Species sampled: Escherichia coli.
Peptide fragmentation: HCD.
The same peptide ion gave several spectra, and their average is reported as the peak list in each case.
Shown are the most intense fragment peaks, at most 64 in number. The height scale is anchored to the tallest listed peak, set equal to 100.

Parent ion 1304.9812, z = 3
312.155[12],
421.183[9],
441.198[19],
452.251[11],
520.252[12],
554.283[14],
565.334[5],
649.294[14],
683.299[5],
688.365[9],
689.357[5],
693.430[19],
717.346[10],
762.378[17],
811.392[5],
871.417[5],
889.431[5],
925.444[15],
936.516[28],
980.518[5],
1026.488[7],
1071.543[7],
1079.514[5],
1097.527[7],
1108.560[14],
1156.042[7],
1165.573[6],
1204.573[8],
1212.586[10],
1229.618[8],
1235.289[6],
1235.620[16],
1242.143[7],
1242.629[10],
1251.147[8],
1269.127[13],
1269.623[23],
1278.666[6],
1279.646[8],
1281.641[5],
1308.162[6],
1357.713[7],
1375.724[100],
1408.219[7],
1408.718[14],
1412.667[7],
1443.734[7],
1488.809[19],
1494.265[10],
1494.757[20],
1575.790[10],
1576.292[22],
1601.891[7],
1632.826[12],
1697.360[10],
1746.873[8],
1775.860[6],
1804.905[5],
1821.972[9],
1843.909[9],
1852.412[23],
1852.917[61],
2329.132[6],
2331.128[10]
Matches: {"AHPDVELYTASIDQGLN(+0.98)EHGYIIPGLGDAGDKIFGTK": "99%"}
Calculated mass: 3911.9218 Da
Share of listed intensity explained: 76%
Backbone bonds with an ion: 19 of 36
Protein: Uracil phosphoribosyltransferase (upp, P0A8F0)
Protein's organism: Escherichia coli
Order not fixed by the main ion series: A1-H2, P3-D4, S11-D13, Q14-H19, G20-Y21, G25-L26, G27-D28, A29-D31, F34-K37
Peak labels: y4 at 452.251, y5 at 565.334, y6 at 693.430, y9 at 936.516, y11 at 1108.560, y13 at 1278.666, y14 at 1375.724, y14^2 at 688.365, y15 at 1488.809, y16 at 1601.891, y18 at 1821.972, y24^2 at 1251.147, y27^2 at 1408.718, y29^2 at 1494.757, y30^2 at 1576.292, y31^2 at 1632.826, y32^2 at 1697.360, y33^2 at 1746.873, y35^2 at 1852.917, y35^3 at 1235.620, b4 at 421.183, b5 at 520.252, b6 at 649.294, b7 at 762.378, b8 at 925.444, b9 at 1026.488, b10 at 1097.527, b13 at 1412.667, b23^2 at 1269.623, y14-H2O at 1357.713, y24-H2O^2 at 1242.143, y24-NH3^2 at 1242.629, y35-H2O^2 at 1843.909, b10-H2O at 1079.514, b12-H2O at 1279.646, int. PDV at 312.155, int. PDVE at 441.198, int. PDVEL at 554.283, int. PDVELY at 717.346